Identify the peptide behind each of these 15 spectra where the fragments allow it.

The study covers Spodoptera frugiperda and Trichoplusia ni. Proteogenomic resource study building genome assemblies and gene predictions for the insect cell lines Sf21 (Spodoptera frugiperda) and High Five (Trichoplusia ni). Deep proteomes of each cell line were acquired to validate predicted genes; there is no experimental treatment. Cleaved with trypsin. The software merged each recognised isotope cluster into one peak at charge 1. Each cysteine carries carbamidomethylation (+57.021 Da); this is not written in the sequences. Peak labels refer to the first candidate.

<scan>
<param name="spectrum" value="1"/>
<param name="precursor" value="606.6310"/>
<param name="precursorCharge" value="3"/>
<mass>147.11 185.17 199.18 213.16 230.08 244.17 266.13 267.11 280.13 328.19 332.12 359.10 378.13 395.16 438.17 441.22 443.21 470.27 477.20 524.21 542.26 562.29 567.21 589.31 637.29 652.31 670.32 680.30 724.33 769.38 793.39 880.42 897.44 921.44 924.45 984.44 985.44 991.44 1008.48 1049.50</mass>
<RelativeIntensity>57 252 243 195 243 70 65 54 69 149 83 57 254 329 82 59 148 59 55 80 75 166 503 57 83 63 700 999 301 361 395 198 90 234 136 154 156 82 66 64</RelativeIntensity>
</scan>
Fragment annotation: y1 +K = 147.11, y4 +HEE = 542.26, y6 +GA = 670.32, y7 +V = 769.38, y8 +Q = 897.44, b3 +(+43.01)-EHQ = 438.17, b4 +E = 567.21, b5 +L = 680.30, b6 +L = 793.39, b7 +Q = 921.44, b8 +Q = 1049.50, y6-H2O = 652.31, y8-NH3 = 880.42, y9-NH3 = 1008.48, internal HQ = 266.13, internal HE = 267.11
Proposed peptides: {"(+43.01)-EHQELLQQVGAHEEK": 0.60}

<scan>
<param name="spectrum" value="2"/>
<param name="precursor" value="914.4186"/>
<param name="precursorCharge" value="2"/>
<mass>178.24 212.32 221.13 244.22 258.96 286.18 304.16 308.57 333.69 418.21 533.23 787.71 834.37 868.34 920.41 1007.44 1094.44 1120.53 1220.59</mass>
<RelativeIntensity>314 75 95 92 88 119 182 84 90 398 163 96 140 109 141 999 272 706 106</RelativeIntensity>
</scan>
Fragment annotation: y2 +ER = 304.16, y3 +N = 418.21, y4 +N(+0.98) = 533.23, y9 = 920.41, y10 +S = 1007.44, y11 +L = 1120.53, a2 = 221.13
Proposed peptides: {"FTGTDSVLSGTGTAN(+0.98)NER": 0.45, "FTGTDSVLSGTGTANN(+0.98)ER": 0.45}
The fragments leave the site open.

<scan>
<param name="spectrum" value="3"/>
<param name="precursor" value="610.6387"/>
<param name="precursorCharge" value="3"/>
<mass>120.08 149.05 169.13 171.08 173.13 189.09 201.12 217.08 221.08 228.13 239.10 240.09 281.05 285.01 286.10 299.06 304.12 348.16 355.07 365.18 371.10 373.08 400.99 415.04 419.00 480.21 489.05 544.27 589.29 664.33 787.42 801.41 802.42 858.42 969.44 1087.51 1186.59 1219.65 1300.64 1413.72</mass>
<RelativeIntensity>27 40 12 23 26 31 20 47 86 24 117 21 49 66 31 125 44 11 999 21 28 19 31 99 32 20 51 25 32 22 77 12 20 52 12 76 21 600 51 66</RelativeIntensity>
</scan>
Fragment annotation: y2 +W(+31.99)K = 365.18, y3 +D = 480.21, y5 +AI = 664.33, y7 +GH = 858.42, y9 +TQ = 1087.51, y9++ = 544.27, y10 +V = 1186.59, y11 +N = 1300.64, y12 +L = 1413.72, b2 +TD = 217.08, b3 +S = 304.12, y2-NH3 = 348.16, y8-NH3 = 969.44, b3-H2O = 286.10, a2 = 189.09
Proposed peptides: {"TDSILNVTQGHAIDW(+31.99)K": 0.90}
Mods: dioxidation on W15 | Chemical formula: C79H124N22O28 | Calculated monoisotopic mass: 1828.8955 Da | Precursor error: -0.7 ppm

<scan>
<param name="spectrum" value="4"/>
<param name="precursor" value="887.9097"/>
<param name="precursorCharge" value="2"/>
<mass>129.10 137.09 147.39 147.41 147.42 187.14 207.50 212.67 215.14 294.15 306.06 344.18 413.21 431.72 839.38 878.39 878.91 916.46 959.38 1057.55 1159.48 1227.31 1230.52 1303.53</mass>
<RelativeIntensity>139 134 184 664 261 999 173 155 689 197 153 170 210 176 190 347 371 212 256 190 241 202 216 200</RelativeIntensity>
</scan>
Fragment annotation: y2 +M(+15.99)K = 294.15, y7 = 959.38, y9 +SL = 1159.48, y10 +A = 1230.52, b2 +TL = 215.14, b3 +E = 344.18, y1-H2O = 129.10, b4-H2O = 413.21, a2 = 187.14, precursor-H2O++ = 878.39, precursor-NH3++ = 878.91
Proposed peptides: {"TLESLASLYEEEDM(+15.99)K isolated at M+1": 0.90}
Mods: oxidation on M14 | Chemical formula: C75H120N16O31S | Calculated monoisotopic mass: 1772.8026 Da

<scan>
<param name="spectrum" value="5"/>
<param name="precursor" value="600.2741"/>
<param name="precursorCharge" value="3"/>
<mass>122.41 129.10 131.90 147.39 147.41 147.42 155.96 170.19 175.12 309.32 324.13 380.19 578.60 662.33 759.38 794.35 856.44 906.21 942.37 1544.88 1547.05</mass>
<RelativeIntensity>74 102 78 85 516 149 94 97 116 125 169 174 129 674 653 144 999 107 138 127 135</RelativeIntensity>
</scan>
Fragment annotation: y1 +R = 175.12, y5 = 662.33, y6 +P = 759.38, y6++ = 380.19, y7 +P = 856.44, b3 +GEH = 324.13, b7 = 794.35
Proposed peptides: {"GEHINQDM(+15.99)PPPENFR isolated at M+2": 0.90}
Mods: oxidation on M8 | Chemical formula: C76H113N23O26S | Calculated monoisotopic mass: 1795.7948 Da

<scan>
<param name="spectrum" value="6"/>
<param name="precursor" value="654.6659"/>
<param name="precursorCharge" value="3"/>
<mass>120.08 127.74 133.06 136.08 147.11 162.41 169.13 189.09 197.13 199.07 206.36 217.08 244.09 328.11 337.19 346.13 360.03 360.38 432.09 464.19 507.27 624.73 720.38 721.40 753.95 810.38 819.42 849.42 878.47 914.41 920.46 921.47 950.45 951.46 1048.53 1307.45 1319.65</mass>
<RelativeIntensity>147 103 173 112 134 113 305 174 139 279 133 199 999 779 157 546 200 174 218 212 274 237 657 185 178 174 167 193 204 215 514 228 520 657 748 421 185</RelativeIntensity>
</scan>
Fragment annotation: y4 = 507.27, y7 +GGV = 720.38, y8 +E = 849.42, y9 +A = 920.46, y10 +Q = 1048.53, y13 +ASI = 1319.65, b2 +DT = 217.08, b3 +E = 346.13, b2-H2O = 199.07, b3-H2O = 328.11, a2 = 189.09, internal VP-CO = 169.13, internal VP = 197.13, internal EGG = 244.09, imm F = 120.08
Proposed peptides: {"DTEVPVASIQAEGGVAFNR isolated at M+2": 0.90}
Mods: none | Chemical formula: C84H134N24O30 | Calculated monoisotopic mass: 1958.9698 Da

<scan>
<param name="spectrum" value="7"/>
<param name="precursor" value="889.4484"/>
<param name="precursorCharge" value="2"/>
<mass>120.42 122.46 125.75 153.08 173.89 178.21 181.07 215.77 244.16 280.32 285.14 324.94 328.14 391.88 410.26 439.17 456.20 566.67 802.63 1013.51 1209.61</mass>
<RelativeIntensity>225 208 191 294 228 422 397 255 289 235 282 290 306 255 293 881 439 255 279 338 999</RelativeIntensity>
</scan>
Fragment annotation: y2 +PK = 244.16, y8 = 1013.51, y10 +PV = 1209.61, b1 +(+43.01)-H = 181.07, b2 +F = 328.14, b3 +Q = 456.20, b3-NH3 = 439.17, a1 = 153.08
Proposed peptides: {"(+43.01)-HFQIPVYVSEQYPK": 0.40}

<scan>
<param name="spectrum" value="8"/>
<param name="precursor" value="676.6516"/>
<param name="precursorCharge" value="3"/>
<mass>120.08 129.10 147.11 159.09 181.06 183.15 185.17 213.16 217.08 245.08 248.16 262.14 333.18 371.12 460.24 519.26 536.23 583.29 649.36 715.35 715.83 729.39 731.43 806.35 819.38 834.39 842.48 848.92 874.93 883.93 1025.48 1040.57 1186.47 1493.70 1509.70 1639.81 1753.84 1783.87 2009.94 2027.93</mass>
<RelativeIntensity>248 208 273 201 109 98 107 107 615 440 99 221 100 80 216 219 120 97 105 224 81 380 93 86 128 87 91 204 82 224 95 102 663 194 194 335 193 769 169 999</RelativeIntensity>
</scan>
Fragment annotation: y1 +K = 147.11, y2 +D = 262.14, y3 +A = 333.18, y4 +W = 519.26, y6 +PL = 729.39, y7 +I = 842.48, y12++ = 715.35, y14 +PI = 1639.81, y15++ +G = 848.92, y16 +S = 1783.87, b2 +DE = 245.08, b11 = 1186.47, b14 +IPL = 1509.70, y1-H2O = 129.10, y16-NH3++ = 883.93, b4-H2O = 371.12, a2 = 217.08, precursor = 2027.93, internal PLWAD = 583.29, imm W = 159.09
Proposed peptides: {"DESGPISPLHDIPLWADK with a calcium ion in place of two protons (+37.947 Da); the site is not settled": 0.90}

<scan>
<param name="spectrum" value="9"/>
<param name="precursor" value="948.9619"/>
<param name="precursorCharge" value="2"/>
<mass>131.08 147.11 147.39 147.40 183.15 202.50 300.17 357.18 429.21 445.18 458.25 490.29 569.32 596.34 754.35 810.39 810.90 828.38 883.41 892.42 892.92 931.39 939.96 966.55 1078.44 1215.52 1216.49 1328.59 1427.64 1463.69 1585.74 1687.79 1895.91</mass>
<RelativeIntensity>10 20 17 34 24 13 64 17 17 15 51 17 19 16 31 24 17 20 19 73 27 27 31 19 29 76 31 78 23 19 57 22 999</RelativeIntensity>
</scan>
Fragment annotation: y1 +K = 147.11, y8 = 931.39, y9 +F = 1078.44, y10 +H = 1215.52, y11 +L = 1328.59, y12 +V = 1427.64, y14 +GT = 1585.74, y16++ +PT = 892.42, b6 = 569.32, b9 +LHF = 966.55, b15++ = 810.39, y16-H2O++ = 883.41, a2 = 183.15, precursor-H2O++ = 939.96, internal PTGT = 357.18
Proposed peptides: {"LPTGTVLHFSEGTEQMK with a sodium ion in place of a proton (+21.982 Da) (unlocalised)": 0.90}

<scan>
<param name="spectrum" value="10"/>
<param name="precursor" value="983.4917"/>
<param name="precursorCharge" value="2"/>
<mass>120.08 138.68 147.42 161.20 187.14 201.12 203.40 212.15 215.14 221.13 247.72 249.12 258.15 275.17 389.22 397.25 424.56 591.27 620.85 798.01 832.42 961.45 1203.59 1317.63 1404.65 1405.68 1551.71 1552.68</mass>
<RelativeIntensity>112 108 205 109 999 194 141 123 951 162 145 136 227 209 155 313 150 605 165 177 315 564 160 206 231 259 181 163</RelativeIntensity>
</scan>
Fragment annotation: y2 +QK = 275.17, y5 +SNN(+0.98) = 591.27, y7 +LQ = 832.42, y8 +E = 961.45, y11 +DIQ = 1317.63, y12 +S = 1404.65, y13 +F = 1551.71, b2 +TL = 215.14, y2-NH3 = 258.15, b4-H2O = 397.25, a2 = 187.14, internal VT = 201.12, internal TF-CO = 221.13, internal TF = 249.12, imm F = 120.08
Proposed peptides: {"TLVTFSDIQELQSNN(+0.98)QK": 0.55, "TLVTFSDIQELQSN(+0.98)NQK": 0.45}
The fragments leave the site open.

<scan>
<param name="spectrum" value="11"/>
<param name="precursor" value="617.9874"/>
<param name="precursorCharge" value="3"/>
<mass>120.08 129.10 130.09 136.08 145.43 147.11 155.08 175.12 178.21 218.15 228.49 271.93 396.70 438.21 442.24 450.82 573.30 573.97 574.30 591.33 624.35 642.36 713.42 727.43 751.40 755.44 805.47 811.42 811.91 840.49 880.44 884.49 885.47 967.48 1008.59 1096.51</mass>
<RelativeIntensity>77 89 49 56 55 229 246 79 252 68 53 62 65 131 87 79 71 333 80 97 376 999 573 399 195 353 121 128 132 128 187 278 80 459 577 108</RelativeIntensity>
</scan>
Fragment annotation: y1 +K = 147.11, y2 +A = 218.15, y6 = 751.40, y7 +E = 880.44, y8 +S = 967.48, y9 +E = 1096.51, b4 = 442.24, b6 +LS = 642.36, b7 +I = 755.44, b8 +E = 884.49, y1-H2O = 129.10, y1-NH3 = 130.09, b6-H2O = 624.35, imm Y = 136.08
Proposed peptides: {"GRLDLSIESEEQYLAK isolated at M+1": 0.99}
Mods: none | Chemical formula: C80H131N21O29 | Calculated monoisotopic mass: 1849.9422 Da

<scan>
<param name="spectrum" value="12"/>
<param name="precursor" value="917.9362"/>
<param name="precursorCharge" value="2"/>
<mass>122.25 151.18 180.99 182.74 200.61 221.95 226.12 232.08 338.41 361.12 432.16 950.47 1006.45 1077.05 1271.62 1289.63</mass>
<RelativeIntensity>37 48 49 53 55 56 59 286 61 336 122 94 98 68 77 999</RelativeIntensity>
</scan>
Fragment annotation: y7 = 950.47, y10 +PQN = 1289.63, b2 +AC = 232.08, b3 +E = 361.12, b4 +A = 432.16, y10-H2O = 1271.62, internal PQ = 226.12
Proposed peptides: {"ACEALPQNYNFEIHK isolated at M+1": 0.90}
Mods: only the fixed ones | Chemical formula: C81H120N22O25S | Calculated monoisotopic mass: 1832.8516 Da

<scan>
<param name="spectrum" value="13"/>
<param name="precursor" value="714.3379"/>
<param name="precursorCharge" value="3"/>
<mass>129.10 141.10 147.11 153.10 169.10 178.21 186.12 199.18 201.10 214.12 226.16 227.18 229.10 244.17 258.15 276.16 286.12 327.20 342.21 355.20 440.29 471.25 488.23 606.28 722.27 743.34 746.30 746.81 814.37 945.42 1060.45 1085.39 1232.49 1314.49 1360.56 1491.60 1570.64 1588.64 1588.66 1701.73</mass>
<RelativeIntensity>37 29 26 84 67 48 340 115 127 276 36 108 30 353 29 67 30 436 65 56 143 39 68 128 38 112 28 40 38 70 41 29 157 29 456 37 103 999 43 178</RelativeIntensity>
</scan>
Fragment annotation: y1 +K = 147.11, y2 +E = 276.16, y5 +SQN(+0.98) = 606.28, y6 +H = 743.34, y7 +A = 814.37, y8 +M = 945.42, y9 +D = 1060.45, y11 +GD = 1232.49, y13 +GA = 1360.56, y14 +M = 1491.60, y14++ = 746.30, y15 +P = 1588.64, y16 +L = 1701.73, b2 +NV = 214.12, b3 +L = 327.20, b4 +L = 440.29, y1-H2O = 129.10, y2-H2O = 258.15, y15-H2O = 1570.64, a2 = 186.12, internal LL-CO = 199.18, internal PM-CO = 201.10, internal LL = 227.18, internal PM = 229.10, internal PMG = 286.12
Proposed peptides: {"NVLLLPMGAGDDMAHSQN(+0.98)EK": 0.95, "NVLLLPMGAGDDMAHSQ(+0.98)NEK": 0.05}
The fragments leave the site open.
Mods: deamidation on N18 | Chemical formula: C89H145N25O32S2 | Calculated monoisotopic mass: 2139.9929 Da | Precursor error: -0.5 ppm

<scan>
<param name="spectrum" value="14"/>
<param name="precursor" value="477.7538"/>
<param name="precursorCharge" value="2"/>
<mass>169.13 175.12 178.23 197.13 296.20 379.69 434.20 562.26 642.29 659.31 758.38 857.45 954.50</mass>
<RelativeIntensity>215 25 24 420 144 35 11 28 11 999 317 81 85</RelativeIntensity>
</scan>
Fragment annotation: y1 +R = 175.12, y4 +SGD = 434.20, y5 +Q = 562.26, y6 +P = 659.31, y7 +V = 758.38, y7++ = 379.69, y8 +V = 857.45, b2 +PV = 197.13, b3 +V = 296.20, a2 = 169.13, precursor = 954.50
Proposed peptides: {"PVVPQSGDR": 0.99}
Mods: none | Chemical formula: C40H67N13O14 | Calculated monoisotopic mass: 953.4930 Da | Precursor error: +0.0 ppm | Specificity: one end was not made by the enzyme

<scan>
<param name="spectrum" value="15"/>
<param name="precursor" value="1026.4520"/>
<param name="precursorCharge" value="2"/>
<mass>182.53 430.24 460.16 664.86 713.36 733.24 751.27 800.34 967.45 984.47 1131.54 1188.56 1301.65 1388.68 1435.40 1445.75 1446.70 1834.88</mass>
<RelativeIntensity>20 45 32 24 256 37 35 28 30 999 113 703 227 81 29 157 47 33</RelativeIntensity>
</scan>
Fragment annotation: y4 = 430.24, y7 +PGE = 713.36, y10 +P(+15.99)GT = 984.47, y11 +F = 1131.54, y12 +G = 1188.56, y13 +I = 1301.65, y14 +S = 1388.68, b5 = 460.16, b8 +M(+15.99)GS = 751.27, y10-NH3 = 967.45, b8-H2O = 733.24, b9-CH4SO = 800.34
Proposed peptides: {"GDTGEM(+15.99)GSIGFP(+15.99)GTPGETGPR": 0.40}